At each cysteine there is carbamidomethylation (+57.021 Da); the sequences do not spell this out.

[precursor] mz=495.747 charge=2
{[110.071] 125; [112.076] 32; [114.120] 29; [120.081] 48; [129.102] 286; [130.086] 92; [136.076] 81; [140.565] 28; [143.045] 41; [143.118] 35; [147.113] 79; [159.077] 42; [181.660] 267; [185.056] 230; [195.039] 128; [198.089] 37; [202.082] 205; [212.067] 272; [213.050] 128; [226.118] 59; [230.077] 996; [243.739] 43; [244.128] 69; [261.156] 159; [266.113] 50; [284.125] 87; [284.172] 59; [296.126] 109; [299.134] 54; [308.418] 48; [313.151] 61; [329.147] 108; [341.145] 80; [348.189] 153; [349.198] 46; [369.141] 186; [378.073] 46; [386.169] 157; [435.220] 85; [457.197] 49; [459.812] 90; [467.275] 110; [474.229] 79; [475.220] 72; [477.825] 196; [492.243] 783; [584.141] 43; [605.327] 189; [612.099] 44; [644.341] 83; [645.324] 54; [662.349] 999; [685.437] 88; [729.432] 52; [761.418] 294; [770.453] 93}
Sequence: DNVGIGSSNK (prob. 0.99)
Modifications: none
Calculated mass: 989.4778 Da
Share of listed intensity explained: 68%
From protein: Iron-sulfur cluster assembly SufBD family protein Rv1461 (Rv1461, P9WFP7)
Organism: Mycobacterium tuberculosis
Neutral mass: 989.479 Da
Stretches of unproven order: D1-N2
Peak labels: 662.349 y7; 230.077 b2; 492.243 y5; 761.418 y8; 129.102 y1-H2O; 212.067 b2-H2O; 202.082 a2; 605.327 y6; 369.141 b4-NH3; 261.156 y2; 386.169 b4; 348.189 y3; 213.050 b2-NH3; 329.147 b3; 130.086 y1-NH3; 435.220 y4; 644.341 y7-H2O; 474.229 y5-H2O; 147.113 y1; 475.220 y5-NH3; 244.128 y2-NH3; 645.324 y7-NH3

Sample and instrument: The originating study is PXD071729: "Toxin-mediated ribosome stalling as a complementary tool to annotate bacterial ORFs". Sample: Mycobacterium tuberculosis H37Rv. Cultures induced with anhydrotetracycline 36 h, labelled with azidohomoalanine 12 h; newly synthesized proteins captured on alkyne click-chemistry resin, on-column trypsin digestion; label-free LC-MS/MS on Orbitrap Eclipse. The digestion used trypsin. These spectra were measured on Orbitrap Eclipse.